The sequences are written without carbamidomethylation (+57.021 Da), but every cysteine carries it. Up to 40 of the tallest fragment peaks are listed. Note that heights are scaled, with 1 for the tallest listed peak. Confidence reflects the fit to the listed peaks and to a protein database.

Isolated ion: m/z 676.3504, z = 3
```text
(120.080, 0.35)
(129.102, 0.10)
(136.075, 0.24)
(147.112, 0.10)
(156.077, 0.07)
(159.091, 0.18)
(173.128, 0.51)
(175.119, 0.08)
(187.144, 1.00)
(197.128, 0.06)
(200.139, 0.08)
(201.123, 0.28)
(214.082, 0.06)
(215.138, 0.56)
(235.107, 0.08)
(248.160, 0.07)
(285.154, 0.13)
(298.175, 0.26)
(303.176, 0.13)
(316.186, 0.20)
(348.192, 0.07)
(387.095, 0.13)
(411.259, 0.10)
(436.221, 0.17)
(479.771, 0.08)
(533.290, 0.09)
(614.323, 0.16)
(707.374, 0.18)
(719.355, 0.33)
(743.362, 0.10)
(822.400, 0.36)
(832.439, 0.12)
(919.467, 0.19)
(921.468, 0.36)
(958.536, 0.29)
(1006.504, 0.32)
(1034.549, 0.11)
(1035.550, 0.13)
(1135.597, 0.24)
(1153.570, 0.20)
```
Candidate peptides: {"NGLVVSSVDVQSVEPVDQR": "85%"}
Chemical formula: C85H143N25O32; Calculated monoisotopic mass: 2026.0331 Da; Precursor error: -1.8 ppm; Cleavages seen: 6 of 18; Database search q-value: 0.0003; Protein match: Major vault protein (MVP, Q14764); Observed mass: 2026.029 Da; Peptide ends: one end was not made by the enzyme; Order not shown by the fragments: N1-L3, V5-V13, P15-D17
Matched peaks:
175.119	y1+
285.154	b3+
303.176	y2+
614.323	y5+
743.362	y6+
822.400	y15++

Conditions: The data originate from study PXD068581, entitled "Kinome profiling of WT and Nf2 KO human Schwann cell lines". The sample is from Homo sapiens. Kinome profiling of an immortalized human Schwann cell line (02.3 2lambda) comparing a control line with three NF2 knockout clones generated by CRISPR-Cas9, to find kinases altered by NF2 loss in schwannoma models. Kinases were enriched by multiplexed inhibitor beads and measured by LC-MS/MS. Sample details: strain: hTERT ipn02.3 2lambda Schwann cell line; material: cultured Schwann cells; genotype: NF2 knockout; clone: NF2 knockout clone 3; medium: DMEM with 10% fetal bovine serum; extract: multiplexed kinase inhibitor bead (MIB) enrichment. Proteolytic enzyme: trypsin. Recorded with HCD fragmentation (instrument: Q Exactive HF).